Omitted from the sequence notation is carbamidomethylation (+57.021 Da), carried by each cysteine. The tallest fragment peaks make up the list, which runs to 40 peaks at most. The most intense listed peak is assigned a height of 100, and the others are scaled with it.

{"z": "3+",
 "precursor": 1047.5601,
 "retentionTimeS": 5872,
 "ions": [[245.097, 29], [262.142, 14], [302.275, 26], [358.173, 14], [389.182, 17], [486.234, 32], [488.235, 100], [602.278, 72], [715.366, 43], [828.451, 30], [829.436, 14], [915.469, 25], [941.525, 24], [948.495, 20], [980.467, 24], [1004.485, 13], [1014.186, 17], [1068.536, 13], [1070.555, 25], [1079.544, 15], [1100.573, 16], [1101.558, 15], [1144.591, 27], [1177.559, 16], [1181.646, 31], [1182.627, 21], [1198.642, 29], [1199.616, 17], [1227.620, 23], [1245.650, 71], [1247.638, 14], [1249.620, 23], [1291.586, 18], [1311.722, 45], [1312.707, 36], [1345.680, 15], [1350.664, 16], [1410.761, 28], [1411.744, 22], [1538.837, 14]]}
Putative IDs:
1. KEIGM[Oxidation]IAGGTGITPM[Oxidation]LQVLQELLLNPEDK (90%)
PTMs: oxidation on M5 and oxidation on M15
Formula: C137H234N34O45S2
Error: +2.4 ppm
Bond coverage: 13 of 28
Neutral mass: 3139.658 Da
Ion assignments:
245.097	internal-PM[Oxidation]
262.142	y2
389.182	internal-M[Oxidation]LQ
488.235	y4
602.278	y5
715.366	y6
828.451	y7
915.469	b18²⁺
941.525	y8
948.495	y16²⁺
1070.555	y9
1100.573	b21²⁺
1144.591	b12
1181.646	b13-CH4SO
1182.627	y22-H2O²⁺
1198.642	y10
1227.620	b13-H2O
1245.650	b13
1311.722	y11
1410.761	y12
1538.837	y13

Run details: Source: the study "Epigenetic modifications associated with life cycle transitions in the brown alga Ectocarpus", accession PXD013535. Species: Ectocarpus siliculosus. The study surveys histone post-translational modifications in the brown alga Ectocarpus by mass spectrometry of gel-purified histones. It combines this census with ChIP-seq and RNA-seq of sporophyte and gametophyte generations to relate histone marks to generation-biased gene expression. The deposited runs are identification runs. Recorded for this sample: strain: Ec32; material: histones from isolated nuclei; extract: acid-extracted histones, SDS-PAGE gel band, protease digest. Enzymatic digestion was performed using trypsin. Acquired on Q Exactive HF-X with HCD.